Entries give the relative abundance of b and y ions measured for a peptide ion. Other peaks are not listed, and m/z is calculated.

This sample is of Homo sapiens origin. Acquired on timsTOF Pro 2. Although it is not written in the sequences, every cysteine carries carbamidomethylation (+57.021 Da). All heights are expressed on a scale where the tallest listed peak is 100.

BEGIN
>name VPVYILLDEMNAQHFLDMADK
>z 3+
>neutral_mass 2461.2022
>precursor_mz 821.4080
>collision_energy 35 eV
                 m/z    интенсивность [%]            отнесение
             296.197                   64                   b3
             459.260                   58                   b4
             464.217                   75                   y4
             572.344                   62                   b5
             579.244                   60                   y5
             685.428                   45                   b6
             710.821                   74                y12++
             775.342                   78                y13++
             798.512                  100                   b7
             832.856                   78                y14++
             889.398                   82                y15++
             945.940                   54                y16++
            1002.482                   83                y17++
            1042.582                   45                   b9
            1084.014                   79                y18++
            1104.514                    8                   y9
            1133.548                   40                y19++
END

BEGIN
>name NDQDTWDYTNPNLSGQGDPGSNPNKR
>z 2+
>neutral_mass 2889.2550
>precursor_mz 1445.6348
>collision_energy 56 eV
                 m/z    интенсивность [%]            отнесение
             574.210                   21                   b5
             715.385                   41                   y6
             869.459                  100                   y8
             875.317                   38                   b7
            1139.428                   44                   b9
END

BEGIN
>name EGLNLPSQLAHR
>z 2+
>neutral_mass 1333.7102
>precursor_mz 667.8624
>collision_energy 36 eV
                 m/z    интенсивность [%]            отнесение
             300.155                   13                   b3
             312.178                   16                   y2
             383.215                   17                   y3
             414.198                   51                   b4
             496.299                   19                   y4
             527.282                   32                   b5
             624.335                   20                   b6
             624.358                   24                   y5
             711.367                   28                   b7
             711.390                   10                   y6
             808.442                  100                   y7
             921.526                   44                   y8
            1023.547                    9                  b10
            1035.569                   25                   y9
            1160.606                   19                  b11
END

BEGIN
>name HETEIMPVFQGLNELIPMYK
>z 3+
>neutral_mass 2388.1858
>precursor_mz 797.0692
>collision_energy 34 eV
                 m/z    интенсивность [%]            отнесение
             371.165                   53                 b6++
             419.692                   65                 b7++
             497.199                   41                   b4
             538.269                   97                   y4
             610.283                   45                   b5
             635.300                   44                b11++
             651.353                  100                   y5
             653.347                   40                y11++
             741.324                   69                   b6
             764.438                    5                   y6
             813.385                   47                b14++
             893.480                   27                   y7
             937.445                   44                   b8
            1007.523                   45                   y8
            1084.513                   36                   b9
            1120.607                   30                   y9
            1177.629                   26                  y10
            1212.572                   15                  b10
            1305.687                   50                  y11
END

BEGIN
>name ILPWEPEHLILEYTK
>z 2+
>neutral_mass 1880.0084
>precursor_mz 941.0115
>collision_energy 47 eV
                 m/z    интенсивность [%]            отнесение
             324.228                   46                   b3
             411.224                   96                   y3
             510.307                   96                   b4
             540.266                   41                   y4
             639.350                   82                   b5
             653.350                  100                   y5
             879.519                   21                   y7
            1002.504                   46                   b8
            1016.578                   23                   y8
            1115.588                   16                   b9
            1145.620                   48                   y9
            1242.673                   41                  y10
            1371.715                   68                  y11
            1654.848                   79                  y13
END

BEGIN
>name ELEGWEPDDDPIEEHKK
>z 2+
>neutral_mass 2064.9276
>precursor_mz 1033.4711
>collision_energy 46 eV
                 m/z    интенсивность [%]            отнесение
             372.177                  100                   b3
             429.198                   73                   b4
             541.309                   52                   y4
             615.277                   15                   b5
             744.320                   46                   b6
             880.489                   42                   y7
            1186.453                   47                  b10
            1225.570                   35                  y10
            1322.622                   24                  y11
END

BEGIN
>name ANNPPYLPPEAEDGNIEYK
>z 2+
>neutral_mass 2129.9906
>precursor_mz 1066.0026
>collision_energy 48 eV
                 m/z    интенсивность [%]            отнесение
             397.183                   56                   b4
             439.219                   79                   y3
             657.299                   58                   b6
             770.383                  100                   b7
            1361.622                   91                  y12
            1474.706                   32                  y13
END

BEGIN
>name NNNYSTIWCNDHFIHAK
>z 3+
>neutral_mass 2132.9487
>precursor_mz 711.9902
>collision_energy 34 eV
                 m/z    интенсивность [%]            отнесение
             343.136                   95                   b3
             355.209                   65                   y3
             468.293                   73                   y4
             506.199                   41                   b4
             571.264                   92                 y9++
             664.304                  100                y10++
             720.846                   76                y11++
             752.420                   53                   y6
             771.370                   85                y12++
             814.886                   93                y13++
             867.447                   46                   y7
             896.417                   60                y14++
             953.439                   29                y15++
             981.490                    5                   y8
            1141.521                   45                   y9
            1327.600                   29                  y10
            1440.684                   64                  y11
END